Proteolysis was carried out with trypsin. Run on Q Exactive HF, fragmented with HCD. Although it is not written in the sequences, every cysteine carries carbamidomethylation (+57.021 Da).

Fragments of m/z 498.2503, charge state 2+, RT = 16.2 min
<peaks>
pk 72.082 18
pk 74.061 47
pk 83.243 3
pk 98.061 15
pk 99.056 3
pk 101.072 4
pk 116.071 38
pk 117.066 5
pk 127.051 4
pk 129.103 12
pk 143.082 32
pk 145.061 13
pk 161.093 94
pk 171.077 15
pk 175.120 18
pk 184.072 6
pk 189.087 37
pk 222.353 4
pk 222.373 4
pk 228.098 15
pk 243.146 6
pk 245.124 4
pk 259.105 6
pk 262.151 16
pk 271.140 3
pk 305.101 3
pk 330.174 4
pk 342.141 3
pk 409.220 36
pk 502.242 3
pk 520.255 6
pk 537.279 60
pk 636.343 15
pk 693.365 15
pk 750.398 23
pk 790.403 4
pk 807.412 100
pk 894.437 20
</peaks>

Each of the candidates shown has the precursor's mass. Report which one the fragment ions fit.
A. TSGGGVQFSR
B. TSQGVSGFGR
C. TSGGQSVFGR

A - TSGGGVQFSR. How many b and y ions match? 10 for A, 4 for B and 6 for C.

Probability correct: 99%
Peak labels:
y1: 175.120
y2: 262.151
y3: 409.220
y4: 537.279
y5: 636.343
y6: 693.365
y7: 750.398
y8: 807.412
y9: 894.437
b2: 189.087
y2-NH3: 245.124
y4-NH3: 520.255
b2-H2O: 171.077
b3-H2O: 228.098
b5-H2O: 342.141
a1: 74.061
a2: 161.093
internal SG-CO: 117.066
internal SG-H2O: 127.051
internal SG: 145.061
internal SGGG: 259.105
internal GGGV: 271.140
V immonium: 72.082
Q immonium: 101.072